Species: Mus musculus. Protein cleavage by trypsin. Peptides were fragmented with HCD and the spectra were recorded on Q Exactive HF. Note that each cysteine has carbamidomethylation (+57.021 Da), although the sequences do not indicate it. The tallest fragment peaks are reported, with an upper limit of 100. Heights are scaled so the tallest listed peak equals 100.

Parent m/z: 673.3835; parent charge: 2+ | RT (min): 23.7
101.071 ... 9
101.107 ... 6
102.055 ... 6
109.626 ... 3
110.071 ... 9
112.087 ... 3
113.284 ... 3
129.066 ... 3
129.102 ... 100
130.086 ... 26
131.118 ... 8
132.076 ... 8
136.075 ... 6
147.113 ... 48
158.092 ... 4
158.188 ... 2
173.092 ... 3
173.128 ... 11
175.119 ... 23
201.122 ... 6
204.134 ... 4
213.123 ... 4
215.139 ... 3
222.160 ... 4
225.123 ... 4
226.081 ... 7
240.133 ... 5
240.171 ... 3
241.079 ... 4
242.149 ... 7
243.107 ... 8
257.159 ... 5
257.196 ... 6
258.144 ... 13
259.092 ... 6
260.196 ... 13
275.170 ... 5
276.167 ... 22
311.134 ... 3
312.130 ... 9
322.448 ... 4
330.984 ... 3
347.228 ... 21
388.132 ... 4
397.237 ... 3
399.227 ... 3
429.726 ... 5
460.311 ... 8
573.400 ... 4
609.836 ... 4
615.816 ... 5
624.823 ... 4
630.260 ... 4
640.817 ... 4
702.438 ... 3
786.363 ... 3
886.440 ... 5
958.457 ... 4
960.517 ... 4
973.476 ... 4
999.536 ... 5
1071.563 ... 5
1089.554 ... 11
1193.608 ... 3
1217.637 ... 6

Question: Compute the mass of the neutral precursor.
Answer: 1344.752 Da, which is the difference m/z − 1.00728 multiplied by 2.

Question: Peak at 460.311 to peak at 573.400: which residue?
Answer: A gap of 113.089 fits leucine or isoleucine (L/I), residue mass 113.084.

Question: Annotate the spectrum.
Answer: 147.113: y1+ +K | 260.196: y2+ +L | 347.228: y3+ +S | 460.311: y4+ +I | 573.400: y5+ +L | 702.438: y6+ +E | 960.517: y8+ +EE | 1089.554: y9+ +E | 257.196: b2+ +KK | 886.440: b7+ | 999.536: b8+ +I | 129.102: y1-H2O+ | 130.086: y1-NH3+ | 1071.563: y9-H2O+ | 240.171: b2-NH3+ | 101.107: a1+ | 388.132: int EEE | 102.055: imm(E)

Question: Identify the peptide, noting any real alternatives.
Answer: KKEEEELISLK
Estimated probability: 0.99
Other possibilities: none

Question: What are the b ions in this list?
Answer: b2, b7 and b8.